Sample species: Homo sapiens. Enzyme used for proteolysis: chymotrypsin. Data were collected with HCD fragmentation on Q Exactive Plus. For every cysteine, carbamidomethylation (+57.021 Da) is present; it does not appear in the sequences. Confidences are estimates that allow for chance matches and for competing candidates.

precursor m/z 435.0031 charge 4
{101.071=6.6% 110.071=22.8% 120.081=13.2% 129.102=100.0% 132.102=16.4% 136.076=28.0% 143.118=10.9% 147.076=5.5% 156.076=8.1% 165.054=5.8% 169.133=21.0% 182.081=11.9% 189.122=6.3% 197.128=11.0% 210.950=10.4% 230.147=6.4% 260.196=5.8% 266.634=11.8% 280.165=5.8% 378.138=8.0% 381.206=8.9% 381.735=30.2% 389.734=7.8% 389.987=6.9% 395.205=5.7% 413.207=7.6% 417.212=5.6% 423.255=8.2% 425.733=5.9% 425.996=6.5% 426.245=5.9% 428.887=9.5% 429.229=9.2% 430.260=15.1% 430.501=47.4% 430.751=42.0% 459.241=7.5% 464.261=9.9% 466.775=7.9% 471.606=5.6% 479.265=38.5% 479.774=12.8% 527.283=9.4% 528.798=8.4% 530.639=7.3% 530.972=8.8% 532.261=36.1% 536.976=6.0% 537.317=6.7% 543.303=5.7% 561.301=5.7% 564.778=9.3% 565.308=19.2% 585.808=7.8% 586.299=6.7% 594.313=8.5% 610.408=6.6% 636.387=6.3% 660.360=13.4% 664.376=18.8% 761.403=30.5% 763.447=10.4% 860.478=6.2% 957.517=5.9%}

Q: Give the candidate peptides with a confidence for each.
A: QPVRTVVPVTKHRGY
Conf.: very strong
Close rivals: none in contention

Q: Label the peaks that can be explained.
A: 182.08: y1, 395.21: y3, 532.26: y4, 266.63: y4 2+, 660.36: y5, 761.40: y6, 381.21: y6 2+, 860.48: y7, 957.52: y8, 479.27: y8 2+, 528.80: y9 2+, 471.61: y12 3+, 536.98: y14 3+, 464.26: b4-NH3, 565.31: b5-NH3, 664.38: b6-NH3, 763.45: b7-NH3, 381.74: b7-H2O 2+, 430.26: b8-H2O 2+, 101.07: a1, 430.50: precursor-H2O 4+, 430.75: precursor-NH3 4+, 169.13: internal PV-CO, 197.13: internal PV, 110.07: immonium H, 136.08: immonium Y

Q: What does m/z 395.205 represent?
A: The peak at m/z 395.205 is y3: the last 3 residues (RGY), charge 1+.

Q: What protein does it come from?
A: Ketimine reductase mu-crystallin (CRYM, Q14894), residues 44 to 58.

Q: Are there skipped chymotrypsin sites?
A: No site was missed.